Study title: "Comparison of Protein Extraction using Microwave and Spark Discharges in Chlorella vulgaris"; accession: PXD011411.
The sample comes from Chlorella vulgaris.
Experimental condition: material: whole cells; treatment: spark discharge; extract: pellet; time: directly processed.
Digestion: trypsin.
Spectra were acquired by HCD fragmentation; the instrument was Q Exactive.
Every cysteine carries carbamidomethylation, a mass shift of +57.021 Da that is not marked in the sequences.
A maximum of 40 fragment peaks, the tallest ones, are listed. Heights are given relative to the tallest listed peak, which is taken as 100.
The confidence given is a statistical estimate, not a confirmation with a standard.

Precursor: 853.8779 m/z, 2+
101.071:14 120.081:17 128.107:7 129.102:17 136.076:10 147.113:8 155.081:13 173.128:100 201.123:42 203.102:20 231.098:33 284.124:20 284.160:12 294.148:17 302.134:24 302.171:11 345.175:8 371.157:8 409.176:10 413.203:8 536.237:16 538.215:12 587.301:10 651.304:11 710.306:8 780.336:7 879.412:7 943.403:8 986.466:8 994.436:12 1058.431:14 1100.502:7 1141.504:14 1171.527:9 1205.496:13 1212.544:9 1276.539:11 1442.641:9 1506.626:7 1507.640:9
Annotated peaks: 147.113 y1 | 294.148 y2 | 409.176 y3 | 538.215 y4 | 651.304 y5 | 780.336 y6 | 943.403 y7 | 1058.431 y8 | 1205.496 y9 | 1276.539 y10 | 1506.626 y12 | 201.123 b2 | 302.171 b3 | 129.102 y1-H2O | 345.175 y3-CH4SO | 587.301 y5-CH4SO | 879.412 y7-CH4SO | 994.436 y8-CH4SO | 1141.504 y9-CH4SO | 1212.544 y10-CH4SO | 284.160 b3-H2O | 413.203 b4-H2O | 173.128 a2 | 203.102 TE-CO internal | 231.098 TE internal | 284.124 TEA-H2O internal | 302.134 TEA internal | 120.081 imm. F | 136.076 imm. Y | 1507.640 y12 isotope
Candidates, best first:
- TVTEAFDYELEDM[Oxidation]K: 99%
Formula: C74H111N15O29S | Precursor error: +1.1 ppm | Bond coverage: 12 of 13 | Source protein: Membrane-associated 30 kDa chloroplastic (D9Q98_001461, A0A9D4U1Y9) | Observed mass: 1705.741 Da